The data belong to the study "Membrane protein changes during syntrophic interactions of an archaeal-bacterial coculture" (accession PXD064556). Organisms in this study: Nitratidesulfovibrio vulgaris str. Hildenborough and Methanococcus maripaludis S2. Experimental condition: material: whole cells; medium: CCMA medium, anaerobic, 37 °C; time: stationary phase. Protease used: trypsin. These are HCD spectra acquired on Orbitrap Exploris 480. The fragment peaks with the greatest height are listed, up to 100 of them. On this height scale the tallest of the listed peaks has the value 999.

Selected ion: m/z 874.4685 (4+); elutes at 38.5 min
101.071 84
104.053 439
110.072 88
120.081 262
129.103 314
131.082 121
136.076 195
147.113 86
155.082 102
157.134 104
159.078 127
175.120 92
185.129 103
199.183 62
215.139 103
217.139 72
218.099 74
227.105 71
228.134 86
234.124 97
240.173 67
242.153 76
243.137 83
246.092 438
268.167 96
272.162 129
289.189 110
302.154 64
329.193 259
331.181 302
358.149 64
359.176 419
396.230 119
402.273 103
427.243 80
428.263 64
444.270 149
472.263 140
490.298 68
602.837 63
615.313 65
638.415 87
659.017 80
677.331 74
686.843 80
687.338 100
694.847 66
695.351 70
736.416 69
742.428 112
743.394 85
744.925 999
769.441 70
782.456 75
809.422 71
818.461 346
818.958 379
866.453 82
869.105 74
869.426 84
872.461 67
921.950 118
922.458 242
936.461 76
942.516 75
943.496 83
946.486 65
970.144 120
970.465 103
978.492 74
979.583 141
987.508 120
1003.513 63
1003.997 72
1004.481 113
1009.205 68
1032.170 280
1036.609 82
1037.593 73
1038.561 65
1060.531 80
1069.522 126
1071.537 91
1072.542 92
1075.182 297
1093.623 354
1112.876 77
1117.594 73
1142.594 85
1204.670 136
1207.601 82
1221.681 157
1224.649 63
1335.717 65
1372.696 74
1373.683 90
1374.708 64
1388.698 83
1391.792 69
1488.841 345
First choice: GGMILSTEDNGKTLNSQIFPGIQGGPLMHVIAAK - good, 90%
Calculated monoisotopic mass: 3493.8061 Da; Mass error: +11.1 ppm; Explained intensity: 55%; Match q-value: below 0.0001; Source protein: Serine hydroxymethyltransferase (glyA, Q72CT0); Location: 233-266; Species: Nitratidesulfovibrio vulgaris; Measured neutral mass: 3493.845 Da; Residues whose order the peaks leave open: G1-M3, S6-I18, G21-I22, P26-L27, M28-V30
Fragment assignments: 147.113: y_1 +K, 289.189: y_3 +AA, 402.273: y_4 +I, 769.441: y_7 +MHV, 979.583: y_9 +PL, 490.298: y_9²⁺, 1036.609: y_10 +G, 1093.623: y_11 +G, 1221.681: y_12 +Q, 1391.792: y_14 +GI, 1488.841: y_15 +P, 744.925: y_15²⁺, 818.461: y_16²⁺ +F, 246.092: b_3 +GGM, 359.176: b_4 +I, 472.263: b_5 +L, 1003.997: b_19²⁺, 129.103: y_1-H2O, 272.162: y_3-NH3, 602.837: y_12-NH3²⁺, 736.416: y_15-NH3²⁺, 921.950: b_18-NH3²⁺, 218.099: a_3, 331.181: a_4, 155.082: int PG, 157.134: int IA-CO, 185.129: int IA, 215.139: int TL, 228.134: int LN, 242.153: int QI, 268.167: int PGI, 302.154: int GMI, 101.071: imm. Q, 104.053: imm. M, 110.072: imm. H, 120.081: imm. F, 818.958: y_16²⁺ M+1, 922.458: b_18-NH3²⁺ M+1